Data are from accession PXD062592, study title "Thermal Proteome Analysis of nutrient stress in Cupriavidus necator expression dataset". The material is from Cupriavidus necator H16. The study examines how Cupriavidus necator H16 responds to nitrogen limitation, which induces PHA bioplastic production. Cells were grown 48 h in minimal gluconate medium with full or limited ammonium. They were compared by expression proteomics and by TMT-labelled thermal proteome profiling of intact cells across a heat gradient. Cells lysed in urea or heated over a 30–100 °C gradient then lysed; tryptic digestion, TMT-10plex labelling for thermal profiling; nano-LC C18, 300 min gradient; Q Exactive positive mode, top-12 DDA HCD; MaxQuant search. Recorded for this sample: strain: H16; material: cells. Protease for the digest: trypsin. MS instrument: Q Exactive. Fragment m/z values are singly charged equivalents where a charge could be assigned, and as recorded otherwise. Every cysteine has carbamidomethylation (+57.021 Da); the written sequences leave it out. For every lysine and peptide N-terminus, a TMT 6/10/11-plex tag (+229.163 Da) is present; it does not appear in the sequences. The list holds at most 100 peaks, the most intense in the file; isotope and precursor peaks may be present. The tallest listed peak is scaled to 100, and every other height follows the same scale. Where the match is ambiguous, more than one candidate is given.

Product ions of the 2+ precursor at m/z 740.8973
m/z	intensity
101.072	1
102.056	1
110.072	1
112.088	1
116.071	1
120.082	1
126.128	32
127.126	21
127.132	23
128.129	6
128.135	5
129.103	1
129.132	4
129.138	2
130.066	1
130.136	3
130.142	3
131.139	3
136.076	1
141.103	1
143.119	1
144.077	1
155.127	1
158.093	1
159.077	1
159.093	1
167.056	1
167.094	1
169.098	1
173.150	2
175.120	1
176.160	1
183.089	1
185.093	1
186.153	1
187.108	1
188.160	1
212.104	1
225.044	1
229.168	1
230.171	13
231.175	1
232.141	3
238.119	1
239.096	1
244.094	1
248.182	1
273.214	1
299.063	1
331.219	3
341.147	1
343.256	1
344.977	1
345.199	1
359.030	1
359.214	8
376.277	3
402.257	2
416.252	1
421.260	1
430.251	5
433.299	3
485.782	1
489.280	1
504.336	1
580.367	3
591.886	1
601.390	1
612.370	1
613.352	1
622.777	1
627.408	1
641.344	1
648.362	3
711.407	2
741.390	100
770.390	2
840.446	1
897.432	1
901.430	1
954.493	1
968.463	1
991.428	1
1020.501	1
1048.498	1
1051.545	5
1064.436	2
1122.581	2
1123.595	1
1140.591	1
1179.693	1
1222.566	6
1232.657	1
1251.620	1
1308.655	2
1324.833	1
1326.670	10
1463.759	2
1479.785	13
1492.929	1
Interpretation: EAPNEMFGK, 0.99
Precursor mass error: +0.2 ppm; Matched intensity: 48%; Cleavages seen: 8 of 8; From protein: Tyrosine--tRNA ligase (tyrS, Q0KED1); Species: Cupriavidus necator; Measured neutral mass: 1479.780 Da; Specificity: one end was not made by the enzyme; Order taken from the database: none
Matched peaks: y1 (376.277), y2 (433.299), y3 (580.367), y4 (711.407), y5 (840.446), y6 (954.493), y7 (1051.545), y8 (1122.581), b1 (359.214), b2 (430.251), b4 (641.344), b5 (770.390), b6 (901.430), b7 (1048.498), a1 (331.219), a2 (402.257), a4 (613.352), a7 (1020.501), int PNE (341.147), Imm-E (102.056), Imm-F (120.082), tag ion (230.171), tag reporter (126.128), tag reporter (127.126), tag reporter (127.132), tag reporter (128.129), tag reporter (128.135), tag reporter (129.132), tag reporter (129.138), tag reporter (130.136), tag reporter (130.142), tag reporter (131.139), tag ion M+1 (231.175)